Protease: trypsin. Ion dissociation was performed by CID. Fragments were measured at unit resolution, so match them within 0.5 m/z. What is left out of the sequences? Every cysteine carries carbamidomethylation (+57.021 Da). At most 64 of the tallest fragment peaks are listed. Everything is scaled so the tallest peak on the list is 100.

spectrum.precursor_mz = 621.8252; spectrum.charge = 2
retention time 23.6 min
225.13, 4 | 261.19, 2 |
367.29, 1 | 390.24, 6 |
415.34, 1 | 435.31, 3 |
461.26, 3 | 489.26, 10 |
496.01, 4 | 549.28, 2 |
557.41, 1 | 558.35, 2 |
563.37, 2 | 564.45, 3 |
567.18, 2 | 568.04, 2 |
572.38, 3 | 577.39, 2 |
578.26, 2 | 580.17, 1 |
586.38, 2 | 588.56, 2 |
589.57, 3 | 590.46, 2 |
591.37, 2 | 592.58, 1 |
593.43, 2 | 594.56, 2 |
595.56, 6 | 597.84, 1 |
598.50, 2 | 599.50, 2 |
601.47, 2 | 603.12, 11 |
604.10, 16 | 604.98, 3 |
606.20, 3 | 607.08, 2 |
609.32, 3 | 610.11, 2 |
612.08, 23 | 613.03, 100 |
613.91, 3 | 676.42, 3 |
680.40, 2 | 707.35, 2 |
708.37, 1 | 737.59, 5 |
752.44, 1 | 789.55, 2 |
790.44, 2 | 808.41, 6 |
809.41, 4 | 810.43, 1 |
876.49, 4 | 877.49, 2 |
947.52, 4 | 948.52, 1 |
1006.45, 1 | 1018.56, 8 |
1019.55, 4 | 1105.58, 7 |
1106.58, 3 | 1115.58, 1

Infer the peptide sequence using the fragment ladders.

Precursor m/z 621.8252, charge 2+, neutral mass 1241.636 Da.

y ladder from the C-terminus, baseline water + proton = 19.018:
y2 261.19: +242.17 = a gap that may be E + L/I, or K/Q + N (this step gives no order)
y4 435.31: +174.12 = a gap consistent with S + S
y5 563.37: +128.06 = K/Q
y6 676.42: +113.05 = L/I
y8 876.49: +200.07 = a gap that may be A + E, or L/I + S, or T + V (this step gives no order)
y9 947.52: +71.03 = A
y10 1018.56: +71.04 = A
y11 1105.58: +87.02 = S
MH+ exceeds the last y ion by 137.06, corresponding to H

b ladder from the N-terminus, baseline proton = 1.007:
b2 225.13: +224.12 = a gap that may be H + S (this step gives no order)
b(n) 680.40: +455.27 = an unassigned stretch
b(n) 808.41: +128.01 = K/Q

These singly charged ions give only part of the sequence: HSAA[200.07 Da]L(K/Q)[174.12 Da][242.17 Da]. Each L may be isoleucine.

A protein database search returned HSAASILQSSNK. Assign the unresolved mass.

The gap of 200.07 is SI, calculated 200.116.
The gap of 174.12 is SS, calculated 174.064.
The gap of 242.17 is NK, calculated 242.138.
The whole peptide comes to 1241.636 Da, against 1241.636 measured.

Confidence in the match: confident
Assignments: 225.13 is b2 | 261.19 is y2 | 435.31 is y4 | 549.28 is b6-H2O | 563.37 is y5 | 613.03 is prec-H2O²⁺ | 676.42 is y6 | 680.40 is b7 | 808.41 is b8 | 876.49 is y8 | 947.52 is y9 | 948.52 is y9 iso1 | 1018.56 is y10 | 1019.55 is y10 iso1 | 1105.58 is y11 | 1106.58 is y11 iso1